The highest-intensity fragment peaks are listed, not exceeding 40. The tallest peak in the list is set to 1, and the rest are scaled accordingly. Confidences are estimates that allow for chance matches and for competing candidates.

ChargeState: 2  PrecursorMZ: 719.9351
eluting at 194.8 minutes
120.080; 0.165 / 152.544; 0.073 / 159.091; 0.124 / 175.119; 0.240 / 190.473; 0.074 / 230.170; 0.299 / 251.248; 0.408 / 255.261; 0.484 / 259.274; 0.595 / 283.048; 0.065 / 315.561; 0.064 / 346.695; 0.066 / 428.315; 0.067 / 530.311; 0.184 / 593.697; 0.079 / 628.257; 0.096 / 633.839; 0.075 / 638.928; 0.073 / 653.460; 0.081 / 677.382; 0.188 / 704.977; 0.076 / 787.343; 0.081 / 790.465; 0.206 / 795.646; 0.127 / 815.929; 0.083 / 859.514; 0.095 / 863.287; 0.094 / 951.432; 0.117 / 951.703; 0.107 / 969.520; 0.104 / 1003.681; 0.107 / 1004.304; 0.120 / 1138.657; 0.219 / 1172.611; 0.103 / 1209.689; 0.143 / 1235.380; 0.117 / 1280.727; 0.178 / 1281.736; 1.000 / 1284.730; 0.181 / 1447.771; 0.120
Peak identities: 120.080 = immonium F, 175.119 = y1, 230.170 = cleaved tag, 530.311 = b3, 677.382 = b4, 790.465 = b5, 1138.657 = y9
Leading candidate: [TMT6plex]-ATQFLFTLIR
Conf.: secure
Modified residues: a TMT 6/10/11-plex tag on the N-terminus
Formula: C66[13C]4H112N15[15N]O16
Backbone bonds with an ion: 5 of 9
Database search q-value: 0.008
From protein: CARD domain-containing protein (MGAL_10B038605, A0A8B6CVJ0)
Neutral mass: 1437.856 Da
Residues whose order the peaks leave open: T2-Q3, F6-I9

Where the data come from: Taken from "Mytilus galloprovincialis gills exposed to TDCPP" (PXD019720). Sample origin: Mytilus galloprovincialis. Conditions of this sample: run type: fraction series; material: gills; mixed conditions: control, solvent control (acetone) and TDCPP 10 µg/L at 7 and 28 days; extract: high pH reversed-phase peptide fraction; fraction: fraction 8. Digested with trypsin. The measurements were made on LTQ Orbitrap Elite.